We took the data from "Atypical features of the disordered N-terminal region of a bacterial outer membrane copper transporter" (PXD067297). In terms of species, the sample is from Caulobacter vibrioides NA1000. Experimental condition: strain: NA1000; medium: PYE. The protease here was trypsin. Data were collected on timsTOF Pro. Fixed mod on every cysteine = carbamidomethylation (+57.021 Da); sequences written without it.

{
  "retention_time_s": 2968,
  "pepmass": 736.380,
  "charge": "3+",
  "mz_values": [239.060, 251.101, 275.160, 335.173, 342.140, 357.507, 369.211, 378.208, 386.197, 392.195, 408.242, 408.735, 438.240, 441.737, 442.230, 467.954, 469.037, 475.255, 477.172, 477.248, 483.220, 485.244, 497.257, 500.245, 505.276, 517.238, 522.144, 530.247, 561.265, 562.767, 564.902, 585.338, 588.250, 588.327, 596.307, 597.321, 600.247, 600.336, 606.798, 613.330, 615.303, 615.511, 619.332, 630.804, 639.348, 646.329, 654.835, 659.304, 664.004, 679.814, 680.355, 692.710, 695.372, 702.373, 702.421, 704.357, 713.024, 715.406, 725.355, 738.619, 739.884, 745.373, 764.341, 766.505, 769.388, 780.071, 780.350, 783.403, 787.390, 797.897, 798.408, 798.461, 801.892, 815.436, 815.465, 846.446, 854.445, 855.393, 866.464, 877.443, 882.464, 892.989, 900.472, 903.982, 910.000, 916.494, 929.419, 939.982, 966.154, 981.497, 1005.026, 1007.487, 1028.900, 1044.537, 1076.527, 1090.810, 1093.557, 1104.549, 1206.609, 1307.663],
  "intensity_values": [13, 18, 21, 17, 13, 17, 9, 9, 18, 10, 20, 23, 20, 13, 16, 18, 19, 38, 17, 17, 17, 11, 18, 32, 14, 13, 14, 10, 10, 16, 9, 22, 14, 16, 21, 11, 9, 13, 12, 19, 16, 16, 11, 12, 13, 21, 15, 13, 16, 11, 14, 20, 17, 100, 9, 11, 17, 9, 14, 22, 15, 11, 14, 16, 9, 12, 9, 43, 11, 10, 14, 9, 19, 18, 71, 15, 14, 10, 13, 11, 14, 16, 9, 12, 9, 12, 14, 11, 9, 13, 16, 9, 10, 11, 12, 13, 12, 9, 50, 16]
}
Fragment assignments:
y3-H2O	386.197
y7++	408.242
internal-IAEQ	442.230
y4	475.255
b5-NH3	483.220
b5	500.245
a6	585.338
y5	588.327
b6-NH3	596.307
b6	613.330
y6	702.373
y13-H2O++	745.373
b8-H2O	783.403
y14++	797.897
y7	815.465
y15++	854.445
b9-H2O	882.464
b9	900.472
y10	1206.609
y11	1307.663
Candidate peptides:
1) NASNLISTVTNNYINIAEQK, probability 90%
Chemical formula: C94H155N27O34 | Explained intensity: 34% | Backbone bonds with an ion: 8 of 19 | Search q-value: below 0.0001 | Stretches of unproven order: N1-L5, S7-V9, N11-Y13, A17-K20